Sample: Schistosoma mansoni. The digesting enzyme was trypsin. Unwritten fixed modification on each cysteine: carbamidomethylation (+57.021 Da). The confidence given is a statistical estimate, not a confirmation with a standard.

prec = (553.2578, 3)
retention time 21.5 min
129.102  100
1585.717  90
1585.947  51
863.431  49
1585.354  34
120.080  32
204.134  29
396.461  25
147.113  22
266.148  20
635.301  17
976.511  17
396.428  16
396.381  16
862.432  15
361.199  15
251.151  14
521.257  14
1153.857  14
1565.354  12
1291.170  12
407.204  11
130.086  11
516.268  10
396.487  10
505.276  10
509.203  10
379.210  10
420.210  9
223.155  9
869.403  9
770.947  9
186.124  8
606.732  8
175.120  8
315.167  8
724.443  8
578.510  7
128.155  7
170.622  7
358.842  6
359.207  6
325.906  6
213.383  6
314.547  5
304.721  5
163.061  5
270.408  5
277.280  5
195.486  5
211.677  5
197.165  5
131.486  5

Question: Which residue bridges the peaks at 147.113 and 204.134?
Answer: A residue mass of 57.021, that of glycine (G), matches the observed gap of 57.021.

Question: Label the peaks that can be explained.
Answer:
* 147.113 = y1
* 204.134 = y2
* 420.210 = y4
* 521.257 = y5
* 635.301 = y6
* 869.403 = y8
* 251.151 = b2
* 379.210 = b3
* 516.268 = b4
* 129.102 = y1-H2O
* 130.086 = y1-NH3
* 186.124 = y2-H2O
* 315.167 = y3-H2O
* 361.199 = b3-H2O
* 223.155 = a2
* 120.080 = imm. F

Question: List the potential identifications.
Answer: HLQHGTDSFNTSEGK - 0.99